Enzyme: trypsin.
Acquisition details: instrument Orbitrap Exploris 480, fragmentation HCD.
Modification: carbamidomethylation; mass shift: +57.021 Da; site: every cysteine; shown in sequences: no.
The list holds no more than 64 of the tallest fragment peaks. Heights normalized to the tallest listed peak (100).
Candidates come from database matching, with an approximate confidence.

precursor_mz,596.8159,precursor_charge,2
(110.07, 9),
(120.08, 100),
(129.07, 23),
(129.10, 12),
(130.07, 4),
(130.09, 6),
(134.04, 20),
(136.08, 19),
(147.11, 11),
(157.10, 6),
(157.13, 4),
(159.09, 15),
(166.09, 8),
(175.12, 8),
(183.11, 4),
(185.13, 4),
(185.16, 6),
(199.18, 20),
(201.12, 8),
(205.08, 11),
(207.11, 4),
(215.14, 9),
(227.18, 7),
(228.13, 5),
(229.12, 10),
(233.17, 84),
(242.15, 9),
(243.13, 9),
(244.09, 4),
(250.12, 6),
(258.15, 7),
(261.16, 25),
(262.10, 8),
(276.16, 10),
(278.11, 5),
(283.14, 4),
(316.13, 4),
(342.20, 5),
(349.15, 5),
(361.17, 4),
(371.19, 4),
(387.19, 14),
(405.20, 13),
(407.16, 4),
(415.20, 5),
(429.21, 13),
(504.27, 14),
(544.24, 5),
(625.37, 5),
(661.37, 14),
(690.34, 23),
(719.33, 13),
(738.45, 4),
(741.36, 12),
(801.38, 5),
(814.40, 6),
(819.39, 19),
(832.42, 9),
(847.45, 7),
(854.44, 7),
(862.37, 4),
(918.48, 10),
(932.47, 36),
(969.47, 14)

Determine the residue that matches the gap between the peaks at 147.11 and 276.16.
Taking the difference yields 129.05, in agreement with glutamate (E), residue mass 129.04.

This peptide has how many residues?
The peptide is 9 residues long.

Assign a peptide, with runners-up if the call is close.
FIIEWVEEK
ID confidence: 0.99

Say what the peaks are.
F immonium (120.08) | y1-H2O (129.10) | y1-NH3 (130.09) | y1 (147.11) | W immonium (159.09) | internal-II-CO (199.18) | internal-VE-CO (201.12) | internal-IE-CO (215.14) | internal-II (227.18) | internal-VE (229.12) | a2 (233.17) | internal-IE (243.13) | y2-H2O (258.15) | b2 (261.16) | y2 (276.16) | internal-EW (316.13) | y3-H2O (387.19) | y3 (405.20) | internal-EWV (415.20) | internal-IEW (429.21) | y4 (504.27) | internal-EWVE (544.24) | y5 (690.34) | y6-H2O (801.38) | y6 (819.39) | y7 (932.47)